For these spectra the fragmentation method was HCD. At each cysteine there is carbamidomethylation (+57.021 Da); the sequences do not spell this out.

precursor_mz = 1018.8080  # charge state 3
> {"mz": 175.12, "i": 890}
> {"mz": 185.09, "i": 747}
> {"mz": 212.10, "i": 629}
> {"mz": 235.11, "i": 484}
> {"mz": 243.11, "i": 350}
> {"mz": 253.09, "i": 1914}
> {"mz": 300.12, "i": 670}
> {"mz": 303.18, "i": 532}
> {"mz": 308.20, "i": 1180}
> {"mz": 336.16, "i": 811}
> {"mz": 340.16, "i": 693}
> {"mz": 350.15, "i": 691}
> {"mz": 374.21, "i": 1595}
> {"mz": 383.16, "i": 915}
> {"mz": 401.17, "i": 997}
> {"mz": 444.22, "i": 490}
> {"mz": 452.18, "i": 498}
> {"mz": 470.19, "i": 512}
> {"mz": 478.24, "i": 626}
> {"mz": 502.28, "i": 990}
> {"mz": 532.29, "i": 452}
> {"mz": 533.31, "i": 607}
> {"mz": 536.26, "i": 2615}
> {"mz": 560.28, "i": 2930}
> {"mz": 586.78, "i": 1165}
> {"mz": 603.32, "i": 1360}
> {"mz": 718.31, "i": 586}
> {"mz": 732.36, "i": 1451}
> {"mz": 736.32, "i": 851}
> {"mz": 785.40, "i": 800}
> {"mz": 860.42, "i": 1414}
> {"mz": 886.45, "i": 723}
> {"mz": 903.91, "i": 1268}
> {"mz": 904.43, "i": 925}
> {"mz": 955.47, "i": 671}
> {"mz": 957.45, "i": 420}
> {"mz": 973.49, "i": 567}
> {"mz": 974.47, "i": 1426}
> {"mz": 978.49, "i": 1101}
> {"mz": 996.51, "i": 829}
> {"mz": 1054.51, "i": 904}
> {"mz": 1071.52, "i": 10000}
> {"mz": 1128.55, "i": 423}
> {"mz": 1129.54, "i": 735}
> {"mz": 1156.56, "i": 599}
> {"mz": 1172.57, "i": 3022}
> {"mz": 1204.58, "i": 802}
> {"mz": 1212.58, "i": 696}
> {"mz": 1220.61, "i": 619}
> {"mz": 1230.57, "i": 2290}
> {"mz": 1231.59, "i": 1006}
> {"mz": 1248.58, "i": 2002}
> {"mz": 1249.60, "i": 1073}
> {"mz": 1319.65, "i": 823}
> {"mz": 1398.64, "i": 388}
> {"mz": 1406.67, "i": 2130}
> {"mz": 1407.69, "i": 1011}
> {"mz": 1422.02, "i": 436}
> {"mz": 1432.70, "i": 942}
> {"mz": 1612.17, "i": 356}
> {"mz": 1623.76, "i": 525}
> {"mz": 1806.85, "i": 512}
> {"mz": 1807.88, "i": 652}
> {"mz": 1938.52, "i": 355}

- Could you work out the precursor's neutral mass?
  The calculation (m/z − 1.00728) × 3 returns 3053.402 Da.

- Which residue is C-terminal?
  Arginine, written R.

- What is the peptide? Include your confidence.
  DHPPLPQTSSSTPSN(deam)TSFTPNQETQAQR, secure, 99%

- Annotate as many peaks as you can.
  [(1071.52, "y9"), (1172.57, "y10"), (560.28, "b5"), (536.26, "y9^2+"), (1230.57, "b12-H2O"), (1406.67, "y12"), (1248.58, "b12"), (253.09, "b2"), (374.21, "y3"), (732.36, "y6"), (974.47, "y8"), (860.42, "y7"), (603.32, "y5"), (903.91, "y16^2+"), (308.20, "int(PPL)"), (586.78, "y10^2+"), (401.17, "int(TPSN(deam))"), (502.28, "y4"), (1432.70, "b14"), (1054.51, "y9-NH3"), (175.12, "y1"), (1319.65, "y11"), (336.16, "int(TSF)"), (785.40, "b7"), (185.09, "int(PS)"), (1129.54, "b11-H2O"), (886.45, "b8"), (340.16, "int(PNQ)"), (350.15, "b3"), (955.47, "b9-H2O"), (300.12, "int(PSN(deam))"), (212.10, "int(PN)"), (478.24, "b9-H2O^2+"), (533.31, "int(PPLPQ)"), (973.49, "b9"), (303.18, "y2"), (1806.85, "y16"), (235.11, "int(SF)"), (532.29, "a5"), (957.45, "y8-NH3"), (243.11, "int(NQ)")]

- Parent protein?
  Myeloid cell nuclear differentiation antigen (MNDA, P41218), residues 171 to 198.

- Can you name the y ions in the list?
  y1, y2, y3, y4, y5, y6, y7, y8, y9, y10, y11, y12 and y16.

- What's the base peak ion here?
  The signal at m/z 1071.52 is annotated y9: the last 9 residues (PNQETQAQR), charge 1+.

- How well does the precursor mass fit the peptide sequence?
  The expected m/z is 1018.8060, making the error +1.9 ppm.